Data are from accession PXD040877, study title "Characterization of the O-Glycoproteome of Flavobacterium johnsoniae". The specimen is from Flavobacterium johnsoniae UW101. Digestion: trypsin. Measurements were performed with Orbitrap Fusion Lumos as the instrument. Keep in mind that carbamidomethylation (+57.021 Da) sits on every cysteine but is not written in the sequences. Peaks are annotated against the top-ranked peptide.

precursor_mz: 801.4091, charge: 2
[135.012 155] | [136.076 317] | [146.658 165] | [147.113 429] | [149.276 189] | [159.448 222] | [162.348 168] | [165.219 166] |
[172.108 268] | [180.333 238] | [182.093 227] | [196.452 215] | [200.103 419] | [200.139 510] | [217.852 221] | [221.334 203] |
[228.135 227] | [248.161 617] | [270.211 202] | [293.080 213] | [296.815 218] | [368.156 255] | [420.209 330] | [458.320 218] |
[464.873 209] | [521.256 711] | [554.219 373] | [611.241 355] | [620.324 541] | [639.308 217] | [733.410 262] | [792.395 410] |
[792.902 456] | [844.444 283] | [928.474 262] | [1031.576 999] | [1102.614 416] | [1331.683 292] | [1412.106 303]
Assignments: 147.113: y_1 +K, 248.161: y_2 +T, 420.209: y_4 +GD, 521.256: y_5 +T, 620.324: y_6 +V, 733.410: y_7 +I, 1031.576: y_10 +GIQ, 1102.614: y_11 +A, 1331.683: y_13 +DN, 200.103: b_2 +QA, 844.444: y_8-NH3, 182.093: b_2-H2O, 368.156: b_4-H2O, 554.219: b_6-NH3, 611.241: b_7-NH3, 172.108: a_2, 792.902: precursor-NH3++
Ranked matches:
- QAADNAGIQIVTGDTK | 0.99
Precursor mass error: -1.3 ppm; Intensity explained: 58%; Cleavages seen: 10 of 15; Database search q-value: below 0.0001; Source protein: Hydrogenase expression/formation protein HypE (Fjoh_3902, A5FD00); Residues: 116-131; Taxon: Flavobacterium johnsoniae; Order not shown by the fragments: Q1-A2, D4-N5, G7-Q9, G13-D14